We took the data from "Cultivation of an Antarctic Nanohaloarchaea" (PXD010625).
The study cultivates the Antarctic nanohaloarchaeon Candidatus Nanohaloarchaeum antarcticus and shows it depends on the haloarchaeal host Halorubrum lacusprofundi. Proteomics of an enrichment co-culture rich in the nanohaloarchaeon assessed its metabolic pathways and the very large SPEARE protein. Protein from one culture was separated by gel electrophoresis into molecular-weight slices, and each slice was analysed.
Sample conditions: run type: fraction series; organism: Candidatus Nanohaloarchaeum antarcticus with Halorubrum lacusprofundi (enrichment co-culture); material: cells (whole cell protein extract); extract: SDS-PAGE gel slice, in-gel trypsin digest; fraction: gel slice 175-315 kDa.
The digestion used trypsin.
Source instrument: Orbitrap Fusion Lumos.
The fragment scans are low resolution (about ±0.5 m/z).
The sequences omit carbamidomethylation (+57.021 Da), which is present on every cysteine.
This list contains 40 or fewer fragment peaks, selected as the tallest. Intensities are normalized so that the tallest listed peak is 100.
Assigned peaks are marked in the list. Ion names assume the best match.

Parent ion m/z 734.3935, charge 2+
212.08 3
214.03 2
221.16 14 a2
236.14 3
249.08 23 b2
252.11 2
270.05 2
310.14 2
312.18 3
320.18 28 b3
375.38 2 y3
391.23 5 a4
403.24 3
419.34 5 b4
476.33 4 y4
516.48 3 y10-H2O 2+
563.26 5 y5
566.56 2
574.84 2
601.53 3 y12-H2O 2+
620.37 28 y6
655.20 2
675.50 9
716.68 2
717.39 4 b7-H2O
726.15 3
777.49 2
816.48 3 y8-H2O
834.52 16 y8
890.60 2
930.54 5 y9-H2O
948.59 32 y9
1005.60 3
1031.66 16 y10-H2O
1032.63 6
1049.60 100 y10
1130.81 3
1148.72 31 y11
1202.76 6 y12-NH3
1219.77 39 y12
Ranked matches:
1. TFAVTNTLGSTVTR (prob. 99%)
Chemical formula: C63H106N18O22; Theoretical neutral mass: 1466.7729 Da; Mass error: -0.3 ppm; Share of listed intensity explained: 87%; Bonds covered: 9 of 13; Measured neutral mass: 1466.772 Da; Residues whose order the peaks leave open: T1-F2, T7-L8, V12-R14